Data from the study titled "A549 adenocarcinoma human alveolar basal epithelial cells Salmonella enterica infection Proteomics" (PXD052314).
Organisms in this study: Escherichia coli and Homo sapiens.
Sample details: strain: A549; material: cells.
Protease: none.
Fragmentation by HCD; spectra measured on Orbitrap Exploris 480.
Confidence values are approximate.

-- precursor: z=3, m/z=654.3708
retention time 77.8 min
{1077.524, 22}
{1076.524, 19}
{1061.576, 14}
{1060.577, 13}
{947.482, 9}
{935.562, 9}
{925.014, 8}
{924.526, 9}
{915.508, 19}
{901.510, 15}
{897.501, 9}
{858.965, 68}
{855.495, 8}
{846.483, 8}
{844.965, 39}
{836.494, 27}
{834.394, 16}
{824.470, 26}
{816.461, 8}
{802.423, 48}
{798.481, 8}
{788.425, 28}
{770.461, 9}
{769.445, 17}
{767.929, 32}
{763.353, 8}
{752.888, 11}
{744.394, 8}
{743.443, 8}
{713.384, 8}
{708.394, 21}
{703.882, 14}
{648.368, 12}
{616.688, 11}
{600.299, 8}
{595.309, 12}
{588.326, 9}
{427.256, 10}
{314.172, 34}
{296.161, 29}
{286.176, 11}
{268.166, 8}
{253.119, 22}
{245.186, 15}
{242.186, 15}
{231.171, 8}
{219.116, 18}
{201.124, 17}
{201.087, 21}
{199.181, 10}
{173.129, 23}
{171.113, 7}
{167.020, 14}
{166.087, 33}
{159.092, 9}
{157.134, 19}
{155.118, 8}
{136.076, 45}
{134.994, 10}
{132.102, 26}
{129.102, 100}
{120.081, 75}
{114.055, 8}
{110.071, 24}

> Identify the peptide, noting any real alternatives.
{"[Acetyl]-ASLLKVDQEVKLKVDSF": 0.99}

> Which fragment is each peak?
mz,ion
166.087,y1
253.119,y2
595.309,y5
708.394,y6
836.494,y7
935.562,y8
703.882,y12²⁺
767.929,y13²⁺
824.470,y14²⁺
924.526,y16²⁺
616.688,y16³⁺
114.055,b1
201.087,b2
314.172,b3
427.256,b4
769.445,b7
897.501,b8
588.326,y10-NH3²⁺
296.161,b3-H2O
846.483,b15-NH3²⁺
286.176,a3
648.368,p-H2O³⁺
120.081,imm(F)